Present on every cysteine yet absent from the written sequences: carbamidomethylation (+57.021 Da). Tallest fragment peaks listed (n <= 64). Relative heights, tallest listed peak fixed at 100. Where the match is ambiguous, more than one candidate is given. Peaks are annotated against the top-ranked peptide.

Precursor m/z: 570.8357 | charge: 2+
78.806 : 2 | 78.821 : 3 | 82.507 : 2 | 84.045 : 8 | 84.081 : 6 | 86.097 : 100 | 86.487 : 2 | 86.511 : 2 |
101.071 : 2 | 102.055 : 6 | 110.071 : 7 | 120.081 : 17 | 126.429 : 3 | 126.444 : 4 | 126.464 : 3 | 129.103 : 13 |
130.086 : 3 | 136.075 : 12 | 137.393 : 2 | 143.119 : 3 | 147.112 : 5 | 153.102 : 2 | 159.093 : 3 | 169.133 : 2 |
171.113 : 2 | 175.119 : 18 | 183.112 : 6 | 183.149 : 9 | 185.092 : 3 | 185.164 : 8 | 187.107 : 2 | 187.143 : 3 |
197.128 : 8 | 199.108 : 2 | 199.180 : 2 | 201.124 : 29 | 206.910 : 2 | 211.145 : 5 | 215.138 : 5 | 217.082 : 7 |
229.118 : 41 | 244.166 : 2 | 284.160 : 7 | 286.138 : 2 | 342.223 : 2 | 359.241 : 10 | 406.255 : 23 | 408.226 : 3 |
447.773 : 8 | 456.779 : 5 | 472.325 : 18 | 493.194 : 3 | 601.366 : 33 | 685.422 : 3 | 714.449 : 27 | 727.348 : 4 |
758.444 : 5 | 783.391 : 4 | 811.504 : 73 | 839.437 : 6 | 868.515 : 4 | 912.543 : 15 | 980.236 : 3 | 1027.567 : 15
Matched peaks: 175.119 (y1+ +R), 359.241 (y3+ +AI), 472.325 (y4+ +L), 601.366 (y5+ +E), 714.449 (y6+ +L), 811.504 (y7+ +P), 406.255 (y7++), 912.543 (y8+ +T), 456.779 (y8++), 229.118 (b2+ +ID), 447.773 (y8-H2O++), 201.124 (a2+), 171.113 (int. TP-CO), 183.149 (int. PL-CO), 199.108 (int. TP), 211.145 (int. PL), 217.082 (int. DT), 84.045 (immonium E-H2O), 86.097 (immonium L/I), 102.055 (immonium E)
Leading candidate: IDTPLELAIR, 99%
Calculated monoisotopic mass: 1139.6550 Da
Precursor error: +1.6 ppm
Intensity explained: 69%
Protein match: Phosphoketolase (SMACR_06396, A0A8S8ZI62)
Observed mass: 1139.657 Da
Order not shown by the fragments: I1-D2, A8-I9

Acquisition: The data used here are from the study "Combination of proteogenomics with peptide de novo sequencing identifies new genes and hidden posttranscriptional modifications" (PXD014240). Source organism: Sordaria macrospora. Proteolysis was carried out with trypsin.